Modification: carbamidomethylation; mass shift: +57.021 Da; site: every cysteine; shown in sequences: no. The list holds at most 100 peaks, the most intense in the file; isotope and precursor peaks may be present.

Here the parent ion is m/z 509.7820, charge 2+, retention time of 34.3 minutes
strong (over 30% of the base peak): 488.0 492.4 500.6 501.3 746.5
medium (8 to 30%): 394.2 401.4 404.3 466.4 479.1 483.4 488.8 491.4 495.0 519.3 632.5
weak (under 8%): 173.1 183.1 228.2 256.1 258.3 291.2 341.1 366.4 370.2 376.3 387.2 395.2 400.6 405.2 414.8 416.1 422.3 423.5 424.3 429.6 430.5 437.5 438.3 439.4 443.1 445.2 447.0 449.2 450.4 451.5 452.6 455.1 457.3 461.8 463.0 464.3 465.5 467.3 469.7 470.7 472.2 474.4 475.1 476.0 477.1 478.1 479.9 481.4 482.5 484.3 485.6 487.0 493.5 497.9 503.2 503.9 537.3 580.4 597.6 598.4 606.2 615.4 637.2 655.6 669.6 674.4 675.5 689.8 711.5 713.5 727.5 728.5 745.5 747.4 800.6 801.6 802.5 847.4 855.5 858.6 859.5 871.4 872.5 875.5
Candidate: K(carb)TNIDLSGK
Certainty: about even, 55%
Alternatives: (carb)-KTNIDLSGK [less likely, 35%]
The fragments leave the site open.
Source protein: Bifunctional protein FolD (folD, P54382)
Position in protein: 151-159
Organism: Bacillus subtilis
Observed mass: 1017.549 Da
Ion assignments, taking the likeliest candidate: 291.2 is y3, 404.3 is y4, 519.3 is y5, 632.5 is y6, 746.5 is y7, 256.1 is b2-NH3, 370.2 is b3-NH3, 483.4 is b4-NH3, 711.5 is b6-NH3, 500.6 is prec-H2O^2+, 405.2 is y4 M+1, 484.3 is b4-NH3 M+1, 747.4 is y7 M+1

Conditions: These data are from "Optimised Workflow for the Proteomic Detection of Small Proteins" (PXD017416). The sample was prepared from Bacillus subtilis subsp. subtilis str. 168. Experimental condition: strain: 168 trp+; material: cells; extract: Lys-C digest; method: LTQ Orbitrap Elite, CID. How were the ions fragmented? By CID. Fragment masses are of low resolution, good to about 0.5 m/z.